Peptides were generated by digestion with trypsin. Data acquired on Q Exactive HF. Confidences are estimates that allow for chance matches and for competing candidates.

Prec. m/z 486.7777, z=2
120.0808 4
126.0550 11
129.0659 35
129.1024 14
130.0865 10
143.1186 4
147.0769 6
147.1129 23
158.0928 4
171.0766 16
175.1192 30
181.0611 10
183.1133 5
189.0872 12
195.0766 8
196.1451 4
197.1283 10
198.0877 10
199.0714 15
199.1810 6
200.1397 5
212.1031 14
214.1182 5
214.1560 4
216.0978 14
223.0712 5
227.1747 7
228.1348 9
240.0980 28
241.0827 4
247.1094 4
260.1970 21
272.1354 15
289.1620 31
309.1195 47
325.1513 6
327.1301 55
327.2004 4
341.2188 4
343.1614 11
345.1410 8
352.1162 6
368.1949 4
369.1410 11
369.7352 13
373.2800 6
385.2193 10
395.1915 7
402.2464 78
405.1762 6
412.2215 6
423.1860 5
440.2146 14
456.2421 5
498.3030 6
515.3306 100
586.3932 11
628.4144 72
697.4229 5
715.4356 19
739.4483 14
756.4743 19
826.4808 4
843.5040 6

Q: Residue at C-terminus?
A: Residue: arginine (R).

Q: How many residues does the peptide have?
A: Number of residues: 8.

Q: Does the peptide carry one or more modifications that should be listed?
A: No, there is none to report.

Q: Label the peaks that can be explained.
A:
175.1192,y1
289.1620,y2
402.2464,y3
515.3306,y4
628.4144,y5
756.4743,y6
843.5040,y7
345.1410,b3
158.0928,y1-NH3
272.1354,y2-NH3
385.2193,y3-NH3
498.3030,y4-NH3
739.4483,y6-NH3
826.4808,y7-NH3
199.0714,b2-H2O
327.1301,b3-H2O
440.2146,b4-H2O
189.0872,a2
198.0877,internal SQ-H2O
199.1810,internal LL-CO
200.1397,internal LN-CO
216.0978,internal SQ
227.1747,internal LL
228.1348,internal LN
341.2188,internal LLN

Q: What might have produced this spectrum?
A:
#1 ESQLLLNR (confidence 0.99)

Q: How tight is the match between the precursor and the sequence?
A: The calculated m/z equals 486.7773; accordingly, the error equals +0.9 ppm.

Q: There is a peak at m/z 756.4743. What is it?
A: The ion y6 accounts for m/z 756.4743: the last 6 residues (QLLLNR), charge 1+.

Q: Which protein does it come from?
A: Laminin subunit alpha-3 (LAMA3, Q16787), residues 1998 to 2005.

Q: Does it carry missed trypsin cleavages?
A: Zero missed sites.